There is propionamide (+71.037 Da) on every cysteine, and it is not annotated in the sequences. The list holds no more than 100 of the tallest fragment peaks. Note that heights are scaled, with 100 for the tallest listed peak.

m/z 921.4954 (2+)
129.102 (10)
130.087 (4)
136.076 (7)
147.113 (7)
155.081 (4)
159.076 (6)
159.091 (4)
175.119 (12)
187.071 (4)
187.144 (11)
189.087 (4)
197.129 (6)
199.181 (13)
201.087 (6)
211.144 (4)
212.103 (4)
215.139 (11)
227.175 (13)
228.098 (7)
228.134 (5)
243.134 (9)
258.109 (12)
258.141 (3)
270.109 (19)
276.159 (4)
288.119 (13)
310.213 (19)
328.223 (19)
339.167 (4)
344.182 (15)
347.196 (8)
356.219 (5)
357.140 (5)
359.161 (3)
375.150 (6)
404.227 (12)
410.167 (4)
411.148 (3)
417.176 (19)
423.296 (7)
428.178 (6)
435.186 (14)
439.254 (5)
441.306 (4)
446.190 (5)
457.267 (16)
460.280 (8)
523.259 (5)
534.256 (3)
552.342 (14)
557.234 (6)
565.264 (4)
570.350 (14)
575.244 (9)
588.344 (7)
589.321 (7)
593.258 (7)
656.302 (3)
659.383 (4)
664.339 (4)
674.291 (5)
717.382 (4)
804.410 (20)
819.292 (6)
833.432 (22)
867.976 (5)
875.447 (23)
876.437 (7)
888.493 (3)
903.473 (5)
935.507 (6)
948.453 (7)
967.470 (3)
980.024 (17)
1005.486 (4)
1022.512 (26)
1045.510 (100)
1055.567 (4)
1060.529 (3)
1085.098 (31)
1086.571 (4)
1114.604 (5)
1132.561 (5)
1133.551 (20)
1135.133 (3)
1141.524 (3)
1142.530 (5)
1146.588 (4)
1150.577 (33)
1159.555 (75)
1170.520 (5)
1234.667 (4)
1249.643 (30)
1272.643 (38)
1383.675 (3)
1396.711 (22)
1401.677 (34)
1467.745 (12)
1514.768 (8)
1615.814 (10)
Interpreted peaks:
175.119: y1
404.227: y3
588.344: y5
659.383: y6
833.432: y7
948.453: y8
1045.510: y9
523.259: y9++
1159.555: y10
1272.643: y11
1401.677: y12
1514.768: y13
1615.814: y14
227.175: b2
328.223: b3
441.306: b4
570.350: b5
1142.530: y10-NH3
1383.675: y12-H2O
310.213: b3-H2O
423.296: b4-H2O
552.342: b5-H2O
199.181: a2
187.144: internal IT-CO
197.129: internal IT-H2O
212.103: internal NP
215.139: internal IT
228.134: internal IN
243.134: internal IE
344.182: internal TIE
356.219: internal IEI
457.267: internal ITIE
Interpretation: LITIEINPDCAAITQR 0.99
PTMs: only the fixed ones; Chemical formula: C79H136N22O26S; Calculated mass: 1840.9717 Da; Mass error: +2.5 ppm; Bonds covered: 12 of 15; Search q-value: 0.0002; Species: Homo sapiens; Residues the ladder does not order: A12-I13, T14-Q15

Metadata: Species sampled: Homo sapiens. Protease for the digest: trypsin. Mass spectrometer Q Exactive HF, fragmentation HCD.